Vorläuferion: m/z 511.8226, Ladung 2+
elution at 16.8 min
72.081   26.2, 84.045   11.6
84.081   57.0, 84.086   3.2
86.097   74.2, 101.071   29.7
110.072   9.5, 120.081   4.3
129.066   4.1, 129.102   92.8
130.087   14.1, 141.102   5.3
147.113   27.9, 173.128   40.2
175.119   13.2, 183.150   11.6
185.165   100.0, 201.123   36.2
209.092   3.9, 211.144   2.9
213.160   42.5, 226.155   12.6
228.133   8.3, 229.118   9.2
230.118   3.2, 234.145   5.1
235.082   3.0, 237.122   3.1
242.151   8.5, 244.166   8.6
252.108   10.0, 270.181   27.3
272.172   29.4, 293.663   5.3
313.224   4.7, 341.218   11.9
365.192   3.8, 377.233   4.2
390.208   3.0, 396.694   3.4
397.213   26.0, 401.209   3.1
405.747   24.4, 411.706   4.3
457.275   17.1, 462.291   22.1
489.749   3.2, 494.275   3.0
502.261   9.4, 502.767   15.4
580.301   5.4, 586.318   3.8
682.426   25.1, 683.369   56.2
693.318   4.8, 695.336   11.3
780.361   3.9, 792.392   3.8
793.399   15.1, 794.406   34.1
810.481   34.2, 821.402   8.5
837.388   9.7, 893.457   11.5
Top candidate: VLGAPKPNVK (prob. 99%)
Chemical formula: C47H83N13O12 | Precursor mass error: +2.2 ppm | Cleavages seen: 6 of 9 | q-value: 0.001 | From protein: Neuroglian (PSYICH_LOCUS4251, A0A9P0G7T6) | Precursor neutral mass: 1021.631 Da | Residues the ladder does not order: P5-K6, P7-V9
Identified fragments: 147.11 y1, 457.28 y4, 682.43 y6, 377.23 y7 2+, 810.48 y8, 405.75 y8 2+, 462.29 y9 2+, 213.16 b2, 270.18 b3, 341.22 b4, 129.10 y1-H2O, 130.09 y1-NH3, 185.17 a2, 313.22 a4, 242.15 internal-LGA, 72.08 Imm-V, 84.08 Imm-K-NH3, 86.10 Imm-L/I

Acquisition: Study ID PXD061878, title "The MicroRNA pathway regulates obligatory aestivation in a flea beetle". The sample analysed here came from Psylliodes chrysocephalus. Sample details: material: whole body, adult females (pool of 4). Proteins were proteolysed with trypsin. Fragmentation was carried out by HCD, with Q Exactive as the instrument.